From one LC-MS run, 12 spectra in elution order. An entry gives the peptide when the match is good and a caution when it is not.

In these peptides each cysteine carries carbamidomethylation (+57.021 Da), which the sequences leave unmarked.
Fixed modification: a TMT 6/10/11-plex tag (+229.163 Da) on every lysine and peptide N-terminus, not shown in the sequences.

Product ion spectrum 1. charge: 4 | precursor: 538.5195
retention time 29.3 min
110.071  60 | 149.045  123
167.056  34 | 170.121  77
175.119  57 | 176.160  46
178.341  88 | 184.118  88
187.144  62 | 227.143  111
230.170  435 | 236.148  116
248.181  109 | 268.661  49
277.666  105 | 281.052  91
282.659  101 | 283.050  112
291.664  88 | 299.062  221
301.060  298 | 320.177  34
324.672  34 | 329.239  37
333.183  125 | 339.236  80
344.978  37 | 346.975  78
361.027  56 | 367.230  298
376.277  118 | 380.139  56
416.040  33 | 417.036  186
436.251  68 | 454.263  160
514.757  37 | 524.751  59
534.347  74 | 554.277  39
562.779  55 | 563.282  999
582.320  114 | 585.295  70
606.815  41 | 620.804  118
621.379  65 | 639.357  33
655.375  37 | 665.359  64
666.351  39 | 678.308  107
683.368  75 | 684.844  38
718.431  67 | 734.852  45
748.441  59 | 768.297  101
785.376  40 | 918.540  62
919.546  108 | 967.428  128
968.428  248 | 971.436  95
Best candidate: HSQTIDDPQCPSGTK + a sodium ion in place of a proton (+21.982 Da) (site open) (0.90)
Observed mass: 2150.049 Da
Matched peaks:
110.071 Imm-H
184.118 b1++
230.170 intact tag
282.659 b3-H2O++
291.664 b3++
333.183 b4-H2O++
339.236 a1
367.230 b1
376.277 y1
436.251 b2-H2O
454.263 b2
524.751 b7++
534.347 y3
582.320 b3
621.379 y4
655.375 a4
665.359 b4-H2O
678.308 y10++
683.368 b4
718.431 y5
734.852 y11++
785.376 y12++

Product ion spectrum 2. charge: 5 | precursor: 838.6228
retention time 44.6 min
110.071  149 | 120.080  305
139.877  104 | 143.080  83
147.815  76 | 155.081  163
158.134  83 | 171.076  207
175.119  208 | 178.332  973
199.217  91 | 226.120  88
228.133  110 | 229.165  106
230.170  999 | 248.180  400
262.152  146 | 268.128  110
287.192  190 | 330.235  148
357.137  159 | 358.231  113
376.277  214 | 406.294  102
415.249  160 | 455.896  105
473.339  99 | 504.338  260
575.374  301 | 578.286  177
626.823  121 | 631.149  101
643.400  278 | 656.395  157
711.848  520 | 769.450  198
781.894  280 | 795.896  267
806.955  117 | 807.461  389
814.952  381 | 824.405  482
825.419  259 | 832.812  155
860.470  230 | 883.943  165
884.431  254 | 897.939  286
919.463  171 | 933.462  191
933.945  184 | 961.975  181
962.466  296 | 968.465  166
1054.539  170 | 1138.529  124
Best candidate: GAP[Oxidation]GDRGEP[Oxidation]GPP[Oxidation]GPAGFAGPP[Oxidation]GADGQPGAKGEP[Oxidation]GDAGAK (0.30)
Observed mass: 4188.078 Da
Matched peaks:
120.080 Imm-F
226.120 internal GPA
230.170 intact tag
268.128 internal P[Oxidation]GP
287.192 b1
330.235 a2
358.231 b2
376.277 y1
504.338 y3
575.374 y4
578.286 b10++
711.848 b13++
795.896 b15++
814.952 y13++
824.405 b16++
860.470 y7
897.939 b17++
933.462 b18++
961.975 b19++
968.465 b8-NH3
1138.529 b10-NH3

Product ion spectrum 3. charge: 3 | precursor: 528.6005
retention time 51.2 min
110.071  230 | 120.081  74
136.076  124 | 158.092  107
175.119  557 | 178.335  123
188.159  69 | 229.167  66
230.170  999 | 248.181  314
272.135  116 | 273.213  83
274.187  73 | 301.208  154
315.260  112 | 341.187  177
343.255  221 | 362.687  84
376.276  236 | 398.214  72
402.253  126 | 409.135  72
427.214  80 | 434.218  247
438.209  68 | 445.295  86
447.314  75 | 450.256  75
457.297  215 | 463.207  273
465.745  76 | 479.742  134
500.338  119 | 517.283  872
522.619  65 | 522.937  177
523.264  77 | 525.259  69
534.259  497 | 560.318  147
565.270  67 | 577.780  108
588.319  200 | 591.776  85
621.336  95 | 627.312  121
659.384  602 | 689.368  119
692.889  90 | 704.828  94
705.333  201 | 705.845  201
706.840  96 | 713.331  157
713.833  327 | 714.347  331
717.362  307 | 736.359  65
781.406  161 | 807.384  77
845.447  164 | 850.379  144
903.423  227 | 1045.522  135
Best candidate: ATDAEADVASLNR with a sodium ion in place of a proton (+21.982 Da) (unlocalised) (0.90)
Observed mass: 1582.780 Da
Matched peaks:
158.092 y1-NH3
175.119 y1
230.170 intact tag
272.135 y2-NH3
273.213 a1
301.208 b1
402.253 b2
409.135 internal AEAD[Cation:Na]
434.218 y8++
517.283 b3
534.259 y10++
560.318 y5
588.319 b4
591.776 y11++
659.384 y6
689.368 a5
717.362 b5

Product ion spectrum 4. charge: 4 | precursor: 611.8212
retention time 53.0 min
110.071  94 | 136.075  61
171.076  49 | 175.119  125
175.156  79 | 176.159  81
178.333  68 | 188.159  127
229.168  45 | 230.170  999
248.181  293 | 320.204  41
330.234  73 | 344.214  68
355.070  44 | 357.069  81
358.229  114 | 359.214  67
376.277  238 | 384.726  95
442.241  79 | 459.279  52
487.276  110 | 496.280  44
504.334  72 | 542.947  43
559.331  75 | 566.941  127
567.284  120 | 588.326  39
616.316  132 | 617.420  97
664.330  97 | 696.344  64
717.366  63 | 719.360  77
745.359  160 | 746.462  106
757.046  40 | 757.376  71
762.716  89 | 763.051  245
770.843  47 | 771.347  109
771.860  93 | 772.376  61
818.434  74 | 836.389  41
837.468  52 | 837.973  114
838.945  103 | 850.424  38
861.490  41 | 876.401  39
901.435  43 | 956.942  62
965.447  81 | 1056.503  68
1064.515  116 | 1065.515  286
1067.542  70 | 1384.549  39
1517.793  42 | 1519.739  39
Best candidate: QEEEMQAKEDELQK with a sodium ion in place of a proton (+21.982 Da); the site is not settled (0.90)
Observed mass: 2443.256 Da
Matched peaks:
230.170 intact tag
330.234 a1
358.229 b1
376.277 y1
384.726 y4++
442.241 y5++
459.279 a2
487.276 b2
504.334 y2
588.326 a3
616.316 b3
617.420 y3
717.366 a4
745.359 b4
876.401 b5

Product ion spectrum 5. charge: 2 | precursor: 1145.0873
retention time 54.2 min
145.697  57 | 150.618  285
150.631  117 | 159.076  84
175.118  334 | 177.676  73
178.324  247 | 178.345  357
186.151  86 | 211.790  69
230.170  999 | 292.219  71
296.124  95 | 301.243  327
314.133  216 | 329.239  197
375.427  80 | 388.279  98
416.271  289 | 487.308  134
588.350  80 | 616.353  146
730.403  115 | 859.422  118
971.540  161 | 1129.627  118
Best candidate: VSAENENGEGTPSEITVVAR as its M+1 isotope (0.90)
Intensity explained: 69%; Bonds covered: 9 of 19; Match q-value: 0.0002; Observed mass: 2288.160 Da (M+1 peak); Stretches of unproven order: N7-E9, G10-T11, P12-A19
Matched peaks:
159.076 internal SA
175.118 y1
230.170 intact tag
296.124 internal PSE-H2O
301.243 a1
314.133 internal PSE
329.239 b1
388.279 a2
416.271 b2
487.308 b3
616.353 b4
730.403 b5
859.422 b6
971.540 y9
1129.627 y11

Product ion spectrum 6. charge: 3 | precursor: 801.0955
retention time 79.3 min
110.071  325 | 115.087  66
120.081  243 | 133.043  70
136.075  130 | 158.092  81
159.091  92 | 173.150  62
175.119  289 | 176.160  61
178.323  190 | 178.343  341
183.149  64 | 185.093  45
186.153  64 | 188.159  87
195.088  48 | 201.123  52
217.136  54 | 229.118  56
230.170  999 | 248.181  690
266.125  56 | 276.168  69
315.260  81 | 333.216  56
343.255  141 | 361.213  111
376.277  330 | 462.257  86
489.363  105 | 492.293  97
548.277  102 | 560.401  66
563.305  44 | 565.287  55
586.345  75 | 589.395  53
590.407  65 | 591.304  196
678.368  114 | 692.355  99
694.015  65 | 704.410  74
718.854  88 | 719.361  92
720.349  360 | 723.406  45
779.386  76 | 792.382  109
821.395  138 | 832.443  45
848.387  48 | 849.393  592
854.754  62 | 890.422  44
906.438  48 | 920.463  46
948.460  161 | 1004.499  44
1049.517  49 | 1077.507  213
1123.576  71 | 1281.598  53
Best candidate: LNEHFLNTTDFLDTIK, carrying a sodium ion in place of a proton (+21.982 Da) at an undetermined site (0.90)
Observed mass: 2400.265 Da
Matched peaks:
110.071 Imm-H
120.081 Imm-F
230.170 intact tag
315.260 a1
343.255 b1
376.277 y1
489.363 y2
586.345 b3
590.407 y3
591.304 b8-NH3++
718.854 b10++
719.361 b10++ iso1
723.406 b4
792.382 b11++
906.438 b13++
948.460 b14-NH3++
1004.499 b15-H2O++

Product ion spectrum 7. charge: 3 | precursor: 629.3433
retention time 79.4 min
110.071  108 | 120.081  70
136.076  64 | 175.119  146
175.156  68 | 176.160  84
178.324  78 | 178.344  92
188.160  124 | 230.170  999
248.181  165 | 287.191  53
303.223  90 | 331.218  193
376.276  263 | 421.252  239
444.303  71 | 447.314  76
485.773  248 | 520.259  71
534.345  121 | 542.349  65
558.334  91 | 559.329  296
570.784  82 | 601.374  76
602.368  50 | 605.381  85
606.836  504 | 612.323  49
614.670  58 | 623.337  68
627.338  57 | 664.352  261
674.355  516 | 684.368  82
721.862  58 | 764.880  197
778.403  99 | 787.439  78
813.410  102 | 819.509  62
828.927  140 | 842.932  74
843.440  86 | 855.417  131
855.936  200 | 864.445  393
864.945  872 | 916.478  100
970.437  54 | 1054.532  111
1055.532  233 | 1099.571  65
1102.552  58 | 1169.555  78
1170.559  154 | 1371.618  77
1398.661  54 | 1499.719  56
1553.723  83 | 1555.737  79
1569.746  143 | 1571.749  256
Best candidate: TIDDLEETLASAK with a sodium ion in place of a proton (+21.982 Da); the site is not settled (0.90)
Observed mass: 1885.008 Da
Matched peaks:
230.170 intact tag
303.223 a1
331.218 b1
376.276 y1
444.303 b2
447.314 y2
485.773 y7++
534.345 y3
559.329 b3
605.381 y4
606.836 y9++
623.337 prec-H2O+++
664.352 y10++
674.355 b4
721.862 y11++
778.403 y12++
787.439 b5
819.509 y6
916.478 b6
1099.571 y8

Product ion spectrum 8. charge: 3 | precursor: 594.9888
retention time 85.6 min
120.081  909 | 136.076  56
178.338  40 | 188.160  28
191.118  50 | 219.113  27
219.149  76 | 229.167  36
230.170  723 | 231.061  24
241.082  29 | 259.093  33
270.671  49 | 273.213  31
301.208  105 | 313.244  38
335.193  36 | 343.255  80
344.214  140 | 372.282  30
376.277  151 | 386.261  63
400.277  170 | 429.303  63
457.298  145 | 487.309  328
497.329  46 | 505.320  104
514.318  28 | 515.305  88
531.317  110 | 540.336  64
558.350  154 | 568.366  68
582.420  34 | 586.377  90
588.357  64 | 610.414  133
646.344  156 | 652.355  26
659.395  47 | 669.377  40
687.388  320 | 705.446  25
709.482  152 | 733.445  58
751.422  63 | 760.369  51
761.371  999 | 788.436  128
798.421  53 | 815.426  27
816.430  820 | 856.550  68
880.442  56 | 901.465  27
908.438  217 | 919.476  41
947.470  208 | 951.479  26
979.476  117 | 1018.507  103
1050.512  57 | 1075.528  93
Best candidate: AVMDDFAAFVE[Dehydrated]K (0.80)
Observed mass: 1781.945 Da
Matched peaks:
120.081 Imm-F
191.118 internal FA-CO
219.113 internal FA
230.170 intact tag
231.061 internal DD
273.213 a1
301.208 b1
372.282 a2
376.277 y1
400.277 b2
487.309 y2
531.317 b3
568.366 y3-H2O
586.377 y3
646.344 b4
733.445 y4
761.371 b5
880.442 a6
908.438 b6
951.479 a7
979.476 b7
1050.512 b8

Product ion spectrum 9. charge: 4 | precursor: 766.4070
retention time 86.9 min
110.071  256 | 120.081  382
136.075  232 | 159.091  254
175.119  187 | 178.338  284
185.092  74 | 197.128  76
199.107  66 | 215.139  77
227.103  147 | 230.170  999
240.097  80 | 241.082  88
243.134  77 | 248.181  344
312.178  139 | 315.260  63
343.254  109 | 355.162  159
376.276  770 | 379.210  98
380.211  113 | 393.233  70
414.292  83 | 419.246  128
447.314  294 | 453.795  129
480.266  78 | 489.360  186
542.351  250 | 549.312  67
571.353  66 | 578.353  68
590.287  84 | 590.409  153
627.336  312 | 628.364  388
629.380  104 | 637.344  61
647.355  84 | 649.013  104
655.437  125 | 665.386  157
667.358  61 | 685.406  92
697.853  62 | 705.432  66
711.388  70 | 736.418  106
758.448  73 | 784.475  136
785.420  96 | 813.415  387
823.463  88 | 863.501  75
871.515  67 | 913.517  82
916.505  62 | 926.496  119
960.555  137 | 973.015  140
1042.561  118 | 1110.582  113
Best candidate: YSFWLTTIPEQSFQGSPSADTLK as its M+1 isotope (0.98)
Intensity explained: 45%; Bonds covered: 11 of 22; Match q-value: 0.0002; Observed mass: 3061.599 Da (M+1 peak); Stretches of unproven order: T6-S16, S18-A19
Matched peaks:
120.081 Imm-F
136.075 Imm-Y
159.091 Imm-W
230.170 intact tag
355.162 internal PEQ
376.276 y1
393.233 b1
480.266 b2
489.360 y2
590.409 y3
627.336 b3
705.432 y4
785.420 a4
813.415 b4
863.501 y6
926.496 b5
960.555 y7
1110.582 b7-H2O

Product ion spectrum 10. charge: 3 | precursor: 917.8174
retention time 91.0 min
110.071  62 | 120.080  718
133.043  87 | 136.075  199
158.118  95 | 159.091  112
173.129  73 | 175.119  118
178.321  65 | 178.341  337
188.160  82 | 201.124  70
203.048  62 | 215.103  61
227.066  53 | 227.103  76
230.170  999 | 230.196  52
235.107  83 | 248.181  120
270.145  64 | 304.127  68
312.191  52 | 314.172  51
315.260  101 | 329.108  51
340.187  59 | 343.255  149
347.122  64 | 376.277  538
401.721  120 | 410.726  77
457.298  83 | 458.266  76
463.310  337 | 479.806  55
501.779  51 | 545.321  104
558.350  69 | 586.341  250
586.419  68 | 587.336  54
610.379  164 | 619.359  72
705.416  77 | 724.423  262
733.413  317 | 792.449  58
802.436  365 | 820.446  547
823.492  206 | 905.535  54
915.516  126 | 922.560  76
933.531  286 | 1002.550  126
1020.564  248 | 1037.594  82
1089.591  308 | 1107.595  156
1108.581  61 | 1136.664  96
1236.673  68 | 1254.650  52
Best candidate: INEFSISSFCTVVDVVNFSK as its M+1 isotope (0.70)
Observed mass: 2750.430 Da (M+1 peak)
Matched peaks:
120.080 Imm-F
133.043 Imm-C(cam)
173.129 internal SI-CO
201.124 internal SI
215.103 internal VD
230.170 intact tag
235.107 internal FS
314.172 internal VVD
315.260 a1
343.255 b1
376.277 y1
457.298 b2
463.310 y2
558.350 a3
586.341 b3
610.379 y3
705.416 a4
724.423 y4
733.413 b4
792.449 a5
802.436 b5-H2O
820.446 b5
823.492 y5
905.535 y6-NH3
915.516 b6-H2O
922.560 y6
933.531 b6
1002.550 b7-H2O
1020.564 b7
1037.594 y7
1089.591 b8-H2O
1107.595 b8
1136.664 y8

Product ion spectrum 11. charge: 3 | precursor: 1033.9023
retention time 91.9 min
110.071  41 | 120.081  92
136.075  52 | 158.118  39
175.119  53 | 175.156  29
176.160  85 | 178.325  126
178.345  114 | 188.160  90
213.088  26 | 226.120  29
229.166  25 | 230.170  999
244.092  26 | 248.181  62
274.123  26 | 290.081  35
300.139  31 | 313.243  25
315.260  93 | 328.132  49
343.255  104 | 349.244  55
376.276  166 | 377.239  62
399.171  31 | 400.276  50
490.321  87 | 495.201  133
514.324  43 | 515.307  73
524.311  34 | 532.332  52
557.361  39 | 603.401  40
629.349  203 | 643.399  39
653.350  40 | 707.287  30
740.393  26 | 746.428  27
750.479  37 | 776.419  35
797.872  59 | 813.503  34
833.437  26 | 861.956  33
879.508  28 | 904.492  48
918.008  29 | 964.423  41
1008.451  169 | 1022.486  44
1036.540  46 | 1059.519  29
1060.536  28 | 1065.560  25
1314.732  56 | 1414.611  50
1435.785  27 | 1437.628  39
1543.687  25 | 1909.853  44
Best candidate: IGNN[Deamidated]FMDGLKDGIILCEFINK (0.50); IGN[Deamidated]NFMDGLKDGIILCEFINK (0.45)
Same sequence; the site is what is uncertain.
Observed mass: 3098.685 Da
Matched peaks under the best match:
120.081 Imm-F
230.170 intact tag
315.260 a1
343.255 b1
376.276 y1
400.276 b2
490.321 y2
514.324 b3
603.401 y3
629.349 b4
643.399 internal DGLK
750.479 y4
776.419 b5
879.508 y5
918.008 b13++
1022.486 b7

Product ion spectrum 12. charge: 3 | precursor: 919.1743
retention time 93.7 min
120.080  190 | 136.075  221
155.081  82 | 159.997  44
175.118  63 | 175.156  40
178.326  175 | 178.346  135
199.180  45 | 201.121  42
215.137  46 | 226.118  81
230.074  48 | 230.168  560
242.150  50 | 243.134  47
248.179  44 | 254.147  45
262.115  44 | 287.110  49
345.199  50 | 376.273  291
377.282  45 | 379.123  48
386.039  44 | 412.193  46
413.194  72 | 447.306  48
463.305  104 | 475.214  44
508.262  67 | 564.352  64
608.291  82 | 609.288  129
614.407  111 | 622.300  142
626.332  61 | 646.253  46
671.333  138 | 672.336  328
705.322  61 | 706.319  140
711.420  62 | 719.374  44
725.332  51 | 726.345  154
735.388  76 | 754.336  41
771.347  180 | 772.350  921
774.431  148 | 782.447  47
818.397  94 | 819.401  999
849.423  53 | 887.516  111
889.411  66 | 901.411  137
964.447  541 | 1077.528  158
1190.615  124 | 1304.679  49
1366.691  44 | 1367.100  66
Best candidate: DYNLNDILLQLGIEEAFTSK as its M+1 isotope (0.99)
Intensity explained: 36%; Bonds covered: 13 of 19; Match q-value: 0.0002; Observed mass: 2754.501 Da (M+1 peak); Stretches of unproven order: L9-E15
Matched peaks:
120.080 Imm-F
136.075 Imm-Y
230.168 intact tag
345.199 b1
376.273 y1
463.305 y2
508.262 b2
564.352 y3
622.300 b3
711.420 y4
735.388 b4
774.431 y12-NH3++
782.447 y5
849.423 b5
887.516 y14-NH3++
964.447 b6
1077.528 b7
1190.615 b8

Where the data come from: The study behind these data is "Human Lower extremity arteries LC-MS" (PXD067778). Organism of origin: Homo sapiens. Experimental condition: material: lower extremity artery. The digesting enzyme was trypsin. The spectra come from TripleTOF 5600, and fragmentation was by HCD.